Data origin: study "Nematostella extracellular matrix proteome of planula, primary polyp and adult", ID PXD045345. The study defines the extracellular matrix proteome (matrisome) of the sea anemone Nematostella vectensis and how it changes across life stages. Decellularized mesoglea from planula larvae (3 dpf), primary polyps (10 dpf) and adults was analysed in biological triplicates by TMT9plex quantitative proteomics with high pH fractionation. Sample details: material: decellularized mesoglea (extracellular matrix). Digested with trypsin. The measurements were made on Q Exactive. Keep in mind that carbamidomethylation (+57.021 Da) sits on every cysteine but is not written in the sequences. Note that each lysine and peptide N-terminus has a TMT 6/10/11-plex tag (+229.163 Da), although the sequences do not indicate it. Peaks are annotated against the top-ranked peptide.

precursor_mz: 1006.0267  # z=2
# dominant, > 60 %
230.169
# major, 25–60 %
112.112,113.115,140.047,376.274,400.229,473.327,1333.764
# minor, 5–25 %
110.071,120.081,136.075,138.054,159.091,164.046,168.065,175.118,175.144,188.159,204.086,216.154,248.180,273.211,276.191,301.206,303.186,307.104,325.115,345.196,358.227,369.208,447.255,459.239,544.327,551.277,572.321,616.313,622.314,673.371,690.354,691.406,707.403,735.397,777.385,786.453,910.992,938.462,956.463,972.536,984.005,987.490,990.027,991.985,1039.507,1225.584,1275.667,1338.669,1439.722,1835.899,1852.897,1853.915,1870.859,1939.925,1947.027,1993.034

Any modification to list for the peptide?
Negative.

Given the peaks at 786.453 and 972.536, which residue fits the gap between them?
Subtraction gives 186.083, which matches the residue mass of tryptophan (W) (186.079).

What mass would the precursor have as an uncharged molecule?
The value is 2010.039 Da, the product of (m/z − 1.00728) and 2.

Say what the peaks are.
mz,ion
938.462,y7
1039.507,y8
1225.584,y9
1338.669,y10
1439.722,y11
345.196,b1
459.239,b2
572.321,b3
673.371,b4
786.453,b5
972.536,b6
910.992,b12^2+
544.327,a3
159.091,imm. W
230.169,cleaved tag

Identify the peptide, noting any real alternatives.
  DNLTLWTSDSTKGD (99%)

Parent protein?
14-3-3 domain-containing protein (NEMVEDRAFT_v1g104509, A7S4S2), residues 226 to 239.

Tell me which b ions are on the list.
b1, b2, b3, b4, b5, b6 and b12.